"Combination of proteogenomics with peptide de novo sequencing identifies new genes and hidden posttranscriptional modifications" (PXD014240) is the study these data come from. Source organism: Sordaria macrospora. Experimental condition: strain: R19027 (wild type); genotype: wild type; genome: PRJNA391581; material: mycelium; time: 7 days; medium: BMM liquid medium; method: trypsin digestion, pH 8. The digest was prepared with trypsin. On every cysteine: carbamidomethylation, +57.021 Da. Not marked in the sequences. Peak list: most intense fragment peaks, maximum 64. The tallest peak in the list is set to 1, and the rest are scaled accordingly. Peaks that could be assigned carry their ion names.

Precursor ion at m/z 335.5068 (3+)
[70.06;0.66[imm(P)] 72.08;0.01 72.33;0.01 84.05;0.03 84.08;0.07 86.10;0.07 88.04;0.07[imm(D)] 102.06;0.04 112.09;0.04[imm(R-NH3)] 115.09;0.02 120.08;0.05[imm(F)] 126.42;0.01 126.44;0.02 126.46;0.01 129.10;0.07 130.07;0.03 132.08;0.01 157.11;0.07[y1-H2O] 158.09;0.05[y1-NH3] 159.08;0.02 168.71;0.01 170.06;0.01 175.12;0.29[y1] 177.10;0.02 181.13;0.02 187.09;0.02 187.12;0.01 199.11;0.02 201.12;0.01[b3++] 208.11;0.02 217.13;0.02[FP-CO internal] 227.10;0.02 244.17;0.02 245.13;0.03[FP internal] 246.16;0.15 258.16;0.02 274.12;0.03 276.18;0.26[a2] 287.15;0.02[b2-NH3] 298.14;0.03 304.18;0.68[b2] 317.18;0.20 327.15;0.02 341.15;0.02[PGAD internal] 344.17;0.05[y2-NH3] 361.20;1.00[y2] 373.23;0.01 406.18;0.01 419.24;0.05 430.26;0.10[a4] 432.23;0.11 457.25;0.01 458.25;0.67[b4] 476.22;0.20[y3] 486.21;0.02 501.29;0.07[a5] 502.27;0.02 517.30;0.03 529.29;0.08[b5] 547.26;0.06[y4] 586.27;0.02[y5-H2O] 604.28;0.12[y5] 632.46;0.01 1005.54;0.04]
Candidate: RFPGADWR (very strong, 99%)
Elemental formula: C46H65N15O11 | Calculated monoisotopic mass: 1003.4988 Da | Bonds covered: 6 of 7 | Species: Sordaria macrospora | Measured neutral mass: 1003.499 Da | Order not fixed by the main ion series: R1-F2